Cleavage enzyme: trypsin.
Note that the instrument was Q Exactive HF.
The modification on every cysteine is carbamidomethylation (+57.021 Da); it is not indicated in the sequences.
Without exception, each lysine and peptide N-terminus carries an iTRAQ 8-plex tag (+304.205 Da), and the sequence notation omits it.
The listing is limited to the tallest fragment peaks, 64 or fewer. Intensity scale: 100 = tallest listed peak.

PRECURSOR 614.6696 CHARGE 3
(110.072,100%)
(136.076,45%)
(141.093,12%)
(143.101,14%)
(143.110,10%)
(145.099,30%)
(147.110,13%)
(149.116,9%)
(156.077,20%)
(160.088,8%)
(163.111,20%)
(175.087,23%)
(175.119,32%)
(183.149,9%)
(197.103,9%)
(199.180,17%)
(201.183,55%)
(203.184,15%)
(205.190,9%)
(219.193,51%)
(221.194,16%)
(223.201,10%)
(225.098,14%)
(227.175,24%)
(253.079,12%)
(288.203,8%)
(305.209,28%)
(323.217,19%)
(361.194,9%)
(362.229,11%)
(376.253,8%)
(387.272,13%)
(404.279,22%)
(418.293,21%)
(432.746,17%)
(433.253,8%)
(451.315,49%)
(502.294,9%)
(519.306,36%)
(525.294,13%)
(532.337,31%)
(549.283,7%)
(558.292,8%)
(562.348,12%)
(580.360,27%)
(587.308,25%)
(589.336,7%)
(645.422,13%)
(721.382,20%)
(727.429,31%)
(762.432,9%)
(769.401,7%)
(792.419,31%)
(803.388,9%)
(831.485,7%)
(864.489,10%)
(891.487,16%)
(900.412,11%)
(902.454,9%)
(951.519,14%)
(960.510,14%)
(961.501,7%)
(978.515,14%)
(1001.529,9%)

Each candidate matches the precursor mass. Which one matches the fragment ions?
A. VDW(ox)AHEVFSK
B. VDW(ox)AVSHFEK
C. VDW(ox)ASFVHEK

Answer B: VDW(ox)AVSHFEK. Matching b and y ions: 5 for A, 13 for B and 6 for C.

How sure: 0.90
Peak identities: 110.072 -> Imm-H, 451.315 -> y1+, 519.306 -> b2+, 727.429 -> y3+, 792.419 -> b4+, 580.360 -> y2+, 404.279 -> b1+, 721.382 -> b3+, 432.746 -> y4++, 891.487 -> b5+, 978.515 -> b6+, 960.510 -> b6-H2O+, 951.519 -> y5+, 562.348 -> y2-H2O+, 864.489 -> y4+, 558.292 -> b7++, 549.283 -> b7-H2O++